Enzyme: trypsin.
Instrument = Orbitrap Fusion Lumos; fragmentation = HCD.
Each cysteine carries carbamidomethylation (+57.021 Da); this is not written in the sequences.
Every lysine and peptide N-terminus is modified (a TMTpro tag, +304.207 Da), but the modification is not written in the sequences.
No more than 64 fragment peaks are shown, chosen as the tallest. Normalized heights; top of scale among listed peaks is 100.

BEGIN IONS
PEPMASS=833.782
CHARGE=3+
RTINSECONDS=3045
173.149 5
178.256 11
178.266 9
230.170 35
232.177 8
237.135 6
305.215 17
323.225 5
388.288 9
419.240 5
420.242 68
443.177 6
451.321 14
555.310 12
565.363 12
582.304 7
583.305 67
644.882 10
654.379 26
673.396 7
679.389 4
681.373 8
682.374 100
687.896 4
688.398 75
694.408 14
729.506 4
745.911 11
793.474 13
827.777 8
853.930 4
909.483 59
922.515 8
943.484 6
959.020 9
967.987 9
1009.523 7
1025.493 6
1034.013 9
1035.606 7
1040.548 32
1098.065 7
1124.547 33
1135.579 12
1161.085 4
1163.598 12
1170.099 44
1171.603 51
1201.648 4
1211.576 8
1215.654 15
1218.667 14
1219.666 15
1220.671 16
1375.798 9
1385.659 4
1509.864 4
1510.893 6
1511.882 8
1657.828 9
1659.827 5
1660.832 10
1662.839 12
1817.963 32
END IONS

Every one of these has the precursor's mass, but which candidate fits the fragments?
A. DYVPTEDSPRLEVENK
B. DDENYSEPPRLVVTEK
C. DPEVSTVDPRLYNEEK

Choice A (DYVPTEDSPRLEVENK). Ion matches (b and y): 22 for A, 3 for B and 3 for C.

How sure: confident, 99%
Matched peaks:
m/z 305.22: cleaved tag
m/z 420.24: b1
m/z 443.18: int PTED
m/z 451.32: y1
m/z 555.31: a2
m/z 565.36: y2
m/z 583.31: b2
m/z 644.88: y8++
m/z 654.38: a3
m/z 679.39: y9-H2O++
m/z 682.37: b3
m/z 688.40: y9++
m/z 694.41: y3
m/z 745.91: y10++
m/z 793.47: y4
m/z 827.78: p-H2O+++
m/z 853.93: b12++
m/z 909.48: y13++
m/z 922.52: y5
m/z 959.02: y14++
m/z 967.99: b14++
m/z 1009.52: b6
m/z 1035.61: y6
m/z 1040.55: y15++
m/z 1124.55: b7
m/z 1211.58: b8
m/z 1375.80: y9
m/z 1817.96: y13